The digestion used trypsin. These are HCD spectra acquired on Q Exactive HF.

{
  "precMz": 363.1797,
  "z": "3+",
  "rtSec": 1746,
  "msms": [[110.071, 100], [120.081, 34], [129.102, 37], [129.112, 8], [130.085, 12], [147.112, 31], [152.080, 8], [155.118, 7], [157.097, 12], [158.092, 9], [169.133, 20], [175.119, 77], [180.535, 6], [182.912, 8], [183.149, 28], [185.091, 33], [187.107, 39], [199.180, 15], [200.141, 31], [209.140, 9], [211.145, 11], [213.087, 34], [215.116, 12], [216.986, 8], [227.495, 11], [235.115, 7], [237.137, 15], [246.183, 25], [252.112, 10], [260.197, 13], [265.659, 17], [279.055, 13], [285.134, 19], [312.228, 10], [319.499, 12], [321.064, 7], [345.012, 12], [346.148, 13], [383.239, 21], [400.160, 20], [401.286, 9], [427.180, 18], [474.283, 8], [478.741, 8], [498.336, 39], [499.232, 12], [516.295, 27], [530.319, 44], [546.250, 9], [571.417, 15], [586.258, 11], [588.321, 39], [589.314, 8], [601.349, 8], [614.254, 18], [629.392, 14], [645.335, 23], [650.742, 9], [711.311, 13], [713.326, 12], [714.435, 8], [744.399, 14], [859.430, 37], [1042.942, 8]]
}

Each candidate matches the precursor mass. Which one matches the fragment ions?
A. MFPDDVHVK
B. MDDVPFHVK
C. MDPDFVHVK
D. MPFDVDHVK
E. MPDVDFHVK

Choose E, MPDVDFHVK.

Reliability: confident, 99%
Ions assigned:
110.071: Imm-H
120.081: Imm-F
129.102: y1-H2O+
130.085: y1-NH3+
147.112: y1+
246.183: y2+
265.659: y4++
319.499: y8+++
383.239: y3+
400.160: int(DFH)
427.180: int(PDVD)
478.741: y8++
499.232: int(VDFH)
530.319: y4+
645.335: y5+
711.311: int(PDVDFH)
744.399: y6+
859.430: y7+